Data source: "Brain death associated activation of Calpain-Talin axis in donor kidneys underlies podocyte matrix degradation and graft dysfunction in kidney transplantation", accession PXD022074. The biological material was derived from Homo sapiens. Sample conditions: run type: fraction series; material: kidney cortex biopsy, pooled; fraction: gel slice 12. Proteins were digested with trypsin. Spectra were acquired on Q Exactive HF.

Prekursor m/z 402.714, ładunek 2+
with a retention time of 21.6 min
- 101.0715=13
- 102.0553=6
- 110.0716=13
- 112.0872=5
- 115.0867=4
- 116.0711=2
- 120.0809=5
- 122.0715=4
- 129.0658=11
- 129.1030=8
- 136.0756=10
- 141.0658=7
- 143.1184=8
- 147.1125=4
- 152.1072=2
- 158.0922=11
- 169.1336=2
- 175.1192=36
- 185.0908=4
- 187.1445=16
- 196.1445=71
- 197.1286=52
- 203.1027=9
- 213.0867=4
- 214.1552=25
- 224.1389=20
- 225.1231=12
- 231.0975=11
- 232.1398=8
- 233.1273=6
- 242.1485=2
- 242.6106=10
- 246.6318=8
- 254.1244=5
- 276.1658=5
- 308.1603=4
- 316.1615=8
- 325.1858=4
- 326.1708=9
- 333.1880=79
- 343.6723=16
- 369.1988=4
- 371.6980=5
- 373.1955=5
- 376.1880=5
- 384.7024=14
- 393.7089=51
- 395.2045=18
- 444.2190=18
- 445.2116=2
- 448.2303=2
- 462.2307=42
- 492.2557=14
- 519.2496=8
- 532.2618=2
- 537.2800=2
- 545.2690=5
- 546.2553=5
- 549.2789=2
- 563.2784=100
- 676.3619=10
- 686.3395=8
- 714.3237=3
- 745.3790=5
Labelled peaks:
a1	101.0715
imm. E	102.0553
imm. R-17	112.0872
y1-17	158.0922
y1	175.1192
TE-28 internal	203.1027
TE-18 internal	213.0867
a2	214.1552
b2-18	224.1389
b2-17	225.1231
TE internal	231.0975
b2	242.1485
y2	276.1658
y3-17	316.1615
b3-18	325.1858
b3-17	326.1708
y3	333.1880
p-18(2+)	393.7089
y4-18	444.2190
y4	462.2307
y5-18	545.2690
y5-17	546.2553
y5	563.2784
y6	676.3619
Candidates:
1) QLTEGTR: 0.99
Chemical formula: C32H57N11O13; Theoretical neutral mass: 803.4137 Da; Intensity explained: 56%; Bond coverage: 6 of 6; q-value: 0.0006; Taxon: Homo sapiens